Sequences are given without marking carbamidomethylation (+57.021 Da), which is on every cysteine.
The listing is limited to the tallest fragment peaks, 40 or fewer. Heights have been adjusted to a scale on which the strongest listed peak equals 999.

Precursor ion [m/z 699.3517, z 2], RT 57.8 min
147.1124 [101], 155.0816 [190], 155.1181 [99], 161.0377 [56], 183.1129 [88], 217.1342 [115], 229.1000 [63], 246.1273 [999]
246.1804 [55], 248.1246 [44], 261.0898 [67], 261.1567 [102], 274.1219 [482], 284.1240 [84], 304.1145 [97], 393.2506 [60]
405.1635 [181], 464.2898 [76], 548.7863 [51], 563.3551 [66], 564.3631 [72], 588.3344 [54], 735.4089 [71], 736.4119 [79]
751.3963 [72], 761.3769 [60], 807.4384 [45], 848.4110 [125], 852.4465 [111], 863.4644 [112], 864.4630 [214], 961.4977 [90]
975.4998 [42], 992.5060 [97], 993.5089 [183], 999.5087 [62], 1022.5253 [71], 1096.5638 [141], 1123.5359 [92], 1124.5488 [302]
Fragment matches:
ion	m/z
y1+	147.1124
b2-H2O+	155.0816
y3+	261.1567
b3-H2O+	284.1240
y10++	548.7863
y6+	588.3344
y7+	751.3963
y8+	852.4465
y9+	999.5087
y10+	1096.5638
Rank 1: ATEPFTYDVIGGK
How sure: 99%
Modified residues: none
Theoretical neutral mass: 1396.6874 Da
Error: +1.0 ppm
Measured neutral mass: 1396.689 Da
Order taken from the database: A1-E3, D8-I10
Likely interfering peptide: CLMEGAGDVAFVK (2+, m/z 698.83): y2+ 246.1804, b2+ 274.1219, y3+ 393.2506, b3+ 405.1635, y5+ 563.3551, y9+ 863.4644, y10+ 992.5060, y11+ 1123.5359

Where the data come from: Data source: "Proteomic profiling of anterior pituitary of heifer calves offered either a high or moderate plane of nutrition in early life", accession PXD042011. The sample under study is from Bos taurus. Conditions of this sample: material: anterior pituitary; treatment: high plane of nutrition; time: 21 weeks of age. Protease used: trypsin. Fragment spectra were generated by HCD and measured on Q Exactive HF.